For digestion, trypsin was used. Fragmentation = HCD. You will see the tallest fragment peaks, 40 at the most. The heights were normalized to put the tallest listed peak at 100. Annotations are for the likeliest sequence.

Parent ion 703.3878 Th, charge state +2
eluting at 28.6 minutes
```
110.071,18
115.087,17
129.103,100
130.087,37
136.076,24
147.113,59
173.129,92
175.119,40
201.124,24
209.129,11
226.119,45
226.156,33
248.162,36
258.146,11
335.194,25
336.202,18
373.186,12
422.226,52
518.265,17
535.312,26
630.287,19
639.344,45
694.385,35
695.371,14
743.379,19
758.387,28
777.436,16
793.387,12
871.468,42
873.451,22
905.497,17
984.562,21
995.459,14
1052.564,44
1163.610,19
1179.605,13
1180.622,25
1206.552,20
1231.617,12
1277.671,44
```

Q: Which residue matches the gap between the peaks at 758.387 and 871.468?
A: Difference 113.081, in line with leucine or isoleucine (L/I) (residue mass 113.084).

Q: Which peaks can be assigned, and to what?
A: 129.10 -> y1-H2O; 130.09 -> y1-NH3; 147.11 -> y1; 173.13 -> internal IS-CO; 201.12 -> internal IS; 209.13 -> b2-NH3; 226.12 -> internal PQ; 226.16 -> b2; 248.16 -> y2; 335.19 -> y3; 336.20 -> b3-H2O; 373.19 -> internal PQF; 422.23 -> y4; 518.27 -> internal FQEI; 535.31 -> y5; 630.29 -> internal PQFQE; 639.34 -> y11++; 694.39 -> precursor-H2O++; 743.38 -> internal PQFQEI; 758.39 -> b6; 777.44 -> y7; 871.47 -> b7; 905.50 -> y8; 984.56 -> b8; 1052.56 -> y9; 1163.61 -> y10-NH3; 1180.62 -> y10; 1277.67 -> y11

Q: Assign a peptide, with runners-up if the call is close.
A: KPQFQEIISSTK [very high, 99%]

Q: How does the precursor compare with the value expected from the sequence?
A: Theoretical m/z 703.3879; mass error -0.2 ppm.

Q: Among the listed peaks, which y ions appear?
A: y1, y2, y3, y4, y5, y7, y8, y9, y10 and y11.

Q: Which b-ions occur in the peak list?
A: b2, b6, b7 and b8.

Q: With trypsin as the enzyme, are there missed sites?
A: No site was missed.